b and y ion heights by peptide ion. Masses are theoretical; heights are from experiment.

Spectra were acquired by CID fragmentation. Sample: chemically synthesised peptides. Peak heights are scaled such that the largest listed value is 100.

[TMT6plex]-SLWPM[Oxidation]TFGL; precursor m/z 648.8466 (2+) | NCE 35
[317.202:2] = b1+
[336.192:9] = y3+
[430.286:9] = b2+
[437.239:9] = y4+
[584.275:2] = y5+
[616.366:100] = b3+
[681.328:78] = y6+
[860.454:10] = b5+
[867.407:7] = y7+
[961.501:19] = b6+
[1108.570:3] = b7+
[1165.591:3] = b8+

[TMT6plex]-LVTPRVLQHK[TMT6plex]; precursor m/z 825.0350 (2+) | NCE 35
[343.254:48] = b1+
[376.276:100] = y1+
[398.766:2] = b5++
[442.323:46] = b2+
[448.300:3] = b6++
[505.327:5] = y6++
[513.335:54] = y2+
[543.370:42] = b3+
[553.853:31] = y7++
[568.871:13] = b8++
[604.377:12] = y8++
[637.401:77] = b9++
[640.423:4] = b4+
[641.393:16] = y3+
[653.911:13] = y9++
[754.477:29] = y4+
[796.524:52] = b5+
[853.546:22] = y5+
[895.593:7] = b6+
[1008.677:27] = b7+
[1009.647:14] = y6+
[1106.700:52] = y7+
[1136.735:47] = b8+
[1207.747:45] = y8+
[1273.794:87] = b9+
[1306.816:47] = y9+

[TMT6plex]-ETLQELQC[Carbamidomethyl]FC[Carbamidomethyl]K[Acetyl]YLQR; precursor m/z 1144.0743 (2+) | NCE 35
[359.213:9] = b1+
[416.262:17] = y3+
[460.260:7] = b2+
[528.768:6] = y7++
[573.345:6] = b3+
[579.325:25] = y4+
[701.403:40] = b4+
[749.430:6] = y5+
[830.446:78] = b5+
[857.906:13] = y12++
[909.461:27] = y6+
[943.530:50] = b6+
[964.971:18] = y14++
[1056.530:20] = y7+
[1071.588:100] = b7+
[1216.560:69] = y8+
[1344.619:22] = y9+
[1457.703:69] = y10+
[1586.745:55] = y11+
[1708.824:11] = b11+
[1714.804:13] = y12+
[1827.888:40] = y13+
[1928.936:27] = y14+
[1984.971:12] = b13+

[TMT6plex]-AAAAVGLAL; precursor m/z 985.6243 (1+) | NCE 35
[301.207:2] = b1+
[372.244:7] = b2+
[443.282:16] = b3+
[514.319:32] = b4+
[613.387:39] = b5+
[614.387:2] = y7+
[670.409:39] = b6+
[783.493:92] = b7+
[854.530:100] = b8+